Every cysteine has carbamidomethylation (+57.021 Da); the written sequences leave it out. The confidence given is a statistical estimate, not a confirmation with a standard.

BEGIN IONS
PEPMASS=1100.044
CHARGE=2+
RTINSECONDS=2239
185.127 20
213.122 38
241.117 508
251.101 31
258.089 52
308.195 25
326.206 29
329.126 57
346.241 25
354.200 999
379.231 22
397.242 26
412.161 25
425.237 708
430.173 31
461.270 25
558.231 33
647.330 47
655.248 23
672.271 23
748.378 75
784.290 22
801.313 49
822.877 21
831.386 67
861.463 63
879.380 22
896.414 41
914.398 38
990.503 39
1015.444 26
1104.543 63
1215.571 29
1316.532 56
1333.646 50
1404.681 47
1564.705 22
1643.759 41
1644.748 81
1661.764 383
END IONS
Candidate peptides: {"[Delta:H(2)C(2)]-VDIAIPCATQNELTGEDAKK": 0.90}
Mods: an acetaldehyde adduct on the N-terminus | Calculated mass: 2198.0889 Da | Share of listed intensity explained: 90% | Backbone bonds with an ion: 14 of 19 | Source protein: Glutamate dehydrogenase (Fjoh_0708, A5FM33) | Observed mass: 2198.073 Da | Stretches of unproven order: V1-D2, T9-Q10, G15-E16, A18-K20
Peak annotations:
  354.200 b3+
  425.237 b4+
  241.117 b2+
  1661.764 y15+
  1644.748 y15-NH3+
  748.378 y7+
  831.386 y15++
  861.463 y8+
  1104.543 y10+
  329.126 internal PCA
  258.089 internal PC
  1333.646 y12+
  1404.681 y13+
  647.330 y6+
  1643.759 y15-H2O+
  990.503 y9+
  213.122 a2+
  558.231 internal PCATQ
  430.173 internal PCAT
  326.206 a3+
  1215.571 y11-NH3+
  397.242 a4+
  461.270 y4+
  346.241 y3+
  672.271 internal PCATQN
  1564.705 y14+
  822.877 y15-NH3++
  185.127 internal IA

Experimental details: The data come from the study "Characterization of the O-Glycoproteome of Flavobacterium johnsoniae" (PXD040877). Derived from Flavobacterium johnsoniae UW101. Sample conditions: strain: UW101; material: soluble fraction; extract: SDS-PAGE gel bands, trypsin digest. Protease: trypsin. Data acquired on Orbitrap Fusion Lumos.